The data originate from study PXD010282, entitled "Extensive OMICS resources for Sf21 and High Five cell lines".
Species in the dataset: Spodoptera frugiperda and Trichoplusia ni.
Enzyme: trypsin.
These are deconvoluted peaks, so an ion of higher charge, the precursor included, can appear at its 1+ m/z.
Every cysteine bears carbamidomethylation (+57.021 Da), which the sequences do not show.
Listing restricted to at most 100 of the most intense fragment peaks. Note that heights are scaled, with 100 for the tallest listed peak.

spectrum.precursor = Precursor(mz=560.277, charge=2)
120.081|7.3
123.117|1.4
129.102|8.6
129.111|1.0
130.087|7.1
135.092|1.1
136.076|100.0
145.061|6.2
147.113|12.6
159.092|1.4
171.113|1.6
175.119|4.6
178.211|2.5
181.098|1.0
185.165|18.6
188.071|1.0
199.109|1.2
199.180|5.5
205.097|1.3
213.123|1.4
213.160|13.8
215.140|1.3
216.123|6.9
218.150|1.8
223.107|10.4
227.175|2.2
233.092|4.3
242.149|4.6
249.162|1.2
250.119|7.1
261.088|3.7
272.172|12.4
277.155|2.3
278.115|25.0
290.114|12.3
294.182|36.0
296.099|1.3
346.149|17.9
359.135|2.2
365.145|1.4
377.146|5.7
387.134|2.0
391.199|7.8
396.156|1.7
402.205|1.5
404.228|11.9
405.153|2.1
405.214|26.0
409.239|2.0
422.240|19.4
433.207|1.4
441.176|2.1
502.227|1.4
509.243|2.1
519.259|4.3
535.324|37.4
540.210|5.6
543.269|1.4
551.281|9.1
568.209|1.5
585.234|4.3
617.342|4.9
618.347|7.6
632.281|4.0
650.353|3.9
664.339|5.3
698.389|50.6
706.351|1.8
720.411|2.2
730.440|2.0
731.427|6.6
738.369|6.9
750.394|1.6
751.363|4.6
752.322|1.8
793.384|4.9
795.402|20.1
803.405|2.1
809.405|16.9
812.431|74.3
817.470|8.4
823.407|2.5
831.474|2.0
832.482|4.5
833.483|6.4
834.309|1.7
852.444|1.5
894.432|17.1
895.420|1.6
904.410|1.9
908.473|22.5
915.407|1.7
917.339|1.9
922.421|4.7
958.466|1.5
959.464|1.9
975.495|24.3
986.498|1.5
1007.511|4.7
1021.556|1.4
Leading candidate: GSYNYLQFK, 0.99
Elemental formula: C53H74N12O15; Calculated mass: 1118.5397 Da; Backbone bonds with an ion: 7 of 8; Order taken from the database: G1-S2
Annotated peaks:
immonium Y: 136.076
y6+: 812.431
y5+: 698.389
y4+: 535.324
y2+: 294.182
y3-NH3+: 405.214
internal YN: 278.115
y7+: 975.495
y6-NH3+: 795.402
y3+: 422.240
y1+: 147.113
b3-H2O+: 290.114
y3-H2O+: 404.228
y1-H2O+: 129.102
internal NYL: 391.199
immonium F: 120.081
internal YN-CO: 250.119
y1-NH3+: 130.087
b2+: 145.061
internal LQ: 242.149
b5+: 585.234
internal NYLQ: 519.259
y2-NH3+: 277.155
internal YNY: 441.176
y7-NH3+: 958.466
b5-NH3+: 568.209
internal SYN: 365.145